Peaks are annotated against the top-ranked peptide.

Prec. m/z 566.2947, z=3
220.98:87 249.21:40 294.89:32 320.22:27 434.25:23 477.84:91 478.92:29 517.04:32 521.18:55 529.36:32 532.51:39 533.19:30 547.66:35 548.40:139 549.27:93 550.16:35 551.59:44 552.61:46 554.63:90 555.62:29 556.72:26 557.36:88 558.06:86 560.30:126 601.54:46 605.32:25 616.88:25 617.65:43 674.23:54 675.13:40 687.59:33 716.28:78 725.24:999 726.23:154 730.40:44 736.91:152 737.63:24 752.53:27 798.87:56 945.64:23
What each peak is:
605.32 y5
752.53 y6 +F
548.40 y9++ +VML
616.88 y10++ +H
725.24 y12++ +TD
249.21 b2 +TF
945.64 b8
477.84 y12-H2O+++
220.98 a2
560.30 parent-H2O+++
Leading candidate: TFTDHVMLFTQTKK [99%]
Molecular formula: C77H121N19O22S; Calculated mass: 1695.8654 Da; Intensity explained: 50%; Neutral mass: 1695.862 Da; Order not shown by the fragments: T1-F2, T3-D4, V6-L8, T10-K14

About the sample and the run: The sample is from Homo sapiens. Digestion protease: trypsin. MS2 spectra: CID, acquired on LTQ Orbitrap Velos. The fragment scans are low resolution (about ±0.5 m/z).